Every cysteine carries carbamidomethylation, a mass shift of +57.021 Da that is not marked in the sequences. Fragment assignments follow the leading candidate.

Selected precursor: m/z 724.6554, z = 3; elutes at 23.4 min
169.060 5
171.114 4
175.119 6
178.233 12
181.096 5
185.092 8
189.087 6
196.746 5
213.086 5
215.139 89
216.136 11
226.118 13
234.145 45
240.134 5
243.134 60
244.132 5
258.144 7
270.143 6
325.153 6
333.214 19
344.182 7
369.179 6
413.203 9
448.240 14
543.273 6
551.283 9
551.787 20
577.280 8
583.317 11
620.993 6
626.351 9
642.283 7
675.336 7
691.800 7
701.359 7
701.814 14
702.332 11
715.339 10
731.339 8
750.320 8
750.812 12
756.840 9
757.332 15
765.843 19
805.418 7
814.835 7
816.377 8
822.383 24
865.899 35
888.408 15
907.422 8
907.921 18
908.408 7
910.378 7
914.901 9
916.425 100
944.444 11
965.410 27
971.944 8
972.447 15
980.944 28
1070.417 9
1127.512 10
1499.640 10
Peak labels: y2 +SK at 234.145 | y3 +V at 333.214 | y4 +D at 448.240 | y5 +E at 577.280 | y13^2 at 750.812 | y14^2 +Q at 814.835 | y16^2 +SL at 914.901 | y17^2 +T at 965.410 | b2 +LE at 243.134 | b3 +T at 344.182 | y2-H2O at 216.136 | y9-H3PO4 at 888.408 | y13-H3PO4^2 at 701.814 | y14-H3PO4^2 at 765.843 | y15-H3PO4^2 at 822.383 | y16-H3PO4^2 at 865.899 | y17-H3PO4^2 at 916.425 | y18-H3PO4^2 at 980.944 | b4-H2O at 413.203 | a2 at 215.139 | internal-TS at 189.087
Plausible peptides:
#1 LETSLQDRDQGGS[+79.9663]QEDVSK, probability 99%
Formula: C83H139N26O40P; Calculated monoisotopic mass: 2170.9380 Da; Error: +3.0 ppm; Matched intensity: 60%; Bonds covered: 8 of 18; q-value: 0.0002; Protein match: Erythrocyte membrane protein band 4.1 like 1 (Epb41l1, E9PV14); Protein's organism: Mus musculus; Residues the ladder does not order: L1-E2, S4-L5, D7-Q14, S18-K19

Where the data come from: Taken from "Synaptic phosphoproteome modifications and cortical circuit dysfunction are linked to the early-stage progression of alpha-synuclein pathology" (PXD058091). The sample under study is from Mus musculus. Experimental condition: strain: C57; material: sensorimotor cortex homogenate; treatment: alpha-synuclein preformed fibrils; time: 3 months post-injection; extract: phosphopeptide enrichment (PolyMAC). The proteins were cleaved with trypsin. MS/MS on Orbitrap Fusion Lumos, fragmentation by HCD.